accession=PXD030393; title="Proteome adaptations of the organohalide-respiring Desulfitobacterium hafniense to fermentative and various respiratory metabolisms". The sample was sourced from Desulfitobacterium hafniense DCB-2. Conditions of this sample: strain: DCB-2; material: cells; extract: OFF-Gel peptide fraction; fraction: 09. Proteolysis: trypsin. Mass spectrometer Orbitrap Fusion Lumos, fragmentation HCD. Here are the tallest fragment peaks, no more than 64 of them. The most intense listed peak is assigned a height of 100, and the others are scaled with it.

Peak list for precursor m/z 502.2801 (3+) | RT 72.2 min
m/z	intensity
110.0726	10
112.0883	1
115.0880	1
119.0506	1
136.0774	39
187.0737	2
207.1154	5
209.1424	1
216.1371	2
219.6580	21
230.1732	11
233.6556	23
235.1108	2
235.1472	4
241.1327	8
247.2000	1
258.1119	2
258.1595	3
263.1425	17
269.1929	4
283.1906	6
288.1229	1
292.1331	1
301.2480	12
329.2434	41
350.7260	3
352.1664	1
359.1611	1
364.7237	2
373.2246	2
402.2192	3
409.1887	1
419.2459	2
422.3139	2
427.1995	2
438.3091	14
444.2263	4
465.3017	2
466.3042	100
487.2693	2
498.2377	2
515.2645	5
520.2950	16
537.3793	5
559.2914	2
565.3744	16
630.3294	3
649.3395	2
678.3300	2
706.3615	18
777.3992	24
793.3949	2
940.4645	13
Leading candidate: (tmt)-VHVYAGETRPF (prob. 99%)
PTMs: a TMT 6/10/11-plex tag on the N-terminus
Elemental formula: C67[13C]4H106N17[15N]O18
Theoretical neutral mass: 1503.8037 Da
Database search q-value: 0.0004
Organism: Desulfitobacterium hafniense
Fragment matches:
263.1425	y2
419.2459	y3
520.2950	y4
649.3395	y5
706.3615	y6
777.3992	y7
940.4645	y8
329.2434	b1
466.3042	b2
233.6556	b2(2+)
565.3744	b3
283.1906	b3(2+)
364.7237	b4(2+)
402.2192	y3-NH3
301.2480	a1
438.3091	a2
537.3793	a3
187.0737	int. GE
207.1154	int. YA-CO
235.1108	int. YA
258.1119	int. AGE
258.1595	int. TR
288.1229	int. GET
292.1331	int. YAG
359.1611	int. AGET
444.2263	int. GETR
110.0726	Imm-H
112.0883	Imm-R-NH3
136.0774	Imm-Y
230.1732	cleaved tag